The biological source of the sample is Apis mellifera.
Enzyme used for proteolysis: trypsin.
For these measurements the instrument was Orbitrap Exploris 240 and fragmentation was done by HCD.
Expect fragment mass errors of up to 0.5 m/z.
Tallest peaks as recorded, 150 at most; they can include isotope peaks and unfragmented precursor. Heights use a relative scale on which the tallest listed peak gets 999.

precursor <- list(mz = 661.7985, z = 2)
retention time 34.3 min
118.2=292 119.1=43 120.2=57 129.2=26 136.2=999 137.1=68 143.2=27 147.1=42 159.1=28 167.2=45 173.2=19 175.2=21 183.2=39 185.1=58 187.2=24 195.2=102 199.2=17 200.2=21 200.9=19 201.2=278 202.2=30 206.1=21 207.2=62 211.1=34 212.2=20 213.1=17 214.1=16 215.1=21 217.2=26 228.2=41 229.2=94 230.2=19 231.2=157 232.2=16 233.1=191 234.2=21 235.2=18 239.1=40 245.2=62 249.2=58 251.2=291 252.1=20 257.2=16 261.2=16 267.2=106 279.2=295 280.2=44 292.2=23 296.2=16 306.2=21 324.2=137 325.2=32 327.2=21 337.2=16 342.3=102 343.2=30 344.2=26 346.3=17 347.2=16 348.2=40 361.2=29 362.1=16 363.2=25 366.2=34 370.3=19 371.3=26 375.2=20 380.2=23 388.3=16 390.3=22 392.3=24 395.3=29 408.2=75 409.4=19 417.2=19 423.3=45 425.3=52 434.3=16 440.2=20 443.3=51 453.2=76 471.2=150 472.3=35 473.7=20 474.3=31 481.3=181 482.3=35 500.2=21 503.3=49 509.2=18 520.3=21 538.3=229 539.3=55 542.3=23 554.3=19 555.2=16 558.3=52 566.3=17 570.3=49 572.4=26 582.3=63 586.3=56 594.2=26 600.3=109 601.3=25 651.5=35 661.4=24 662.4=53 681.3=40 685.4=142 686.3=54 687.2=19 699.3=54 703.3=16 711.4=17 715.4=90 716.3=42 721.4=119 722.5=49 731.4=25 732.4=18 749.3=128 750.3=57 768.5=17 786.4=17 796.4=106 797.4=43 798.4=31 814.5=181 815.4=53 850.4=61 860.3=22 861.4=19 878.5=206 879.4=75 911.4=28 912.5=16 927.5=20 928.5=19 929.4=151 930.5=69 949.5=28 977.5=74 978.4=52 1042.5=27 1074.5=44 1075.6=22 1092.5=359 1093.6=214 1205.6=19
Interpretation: YDEFGHEVDLV 99%
Molecular formula: C60H83N13O21; Calculated mass: 1321.5826 Da; Mass error: -0.2 ppm; Intensity explained: 28%; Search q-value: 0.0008; Protein match: Hexamerin 70b (Hex70b, Q6J4Q1); Residues: 522-532; Neutral mass: 1321.582 Da; Order taken from the database: Y1-D2, F4-H6
Peak labels:
| m/z | ion |
|---|---|
| 118.2 | y1+ |
| 120.2 | Imm-F |
| 231.2 | y2+ |
| 251.2 | a2+ |
| 279.2 | b2+ |
| 380.2 | a3+ |
| 390.3 | b3-H2O+ |
| 408.2 | b3+ |
| 594.2 | b5-H2O+ |
| 721.4 | a6+ |
| 731.4 | b6-H2O+ |
| 749.3 | b6+ |
| 750.3 | b6+ iso1 |
| 860.3 | b7-H2O+ |
| 878.5 | b7+ |
| 879.4 | b7+ iso1 |
| 977.5 | b8+ |
| 978.4 | b8+ iso1 |
| 1074.5 | b9-H2O+ |
| 1075.6 | b9-H2O+ iso1 |
| 1092.5 | b9+ |
| 1093.6 | b9+ iso1 |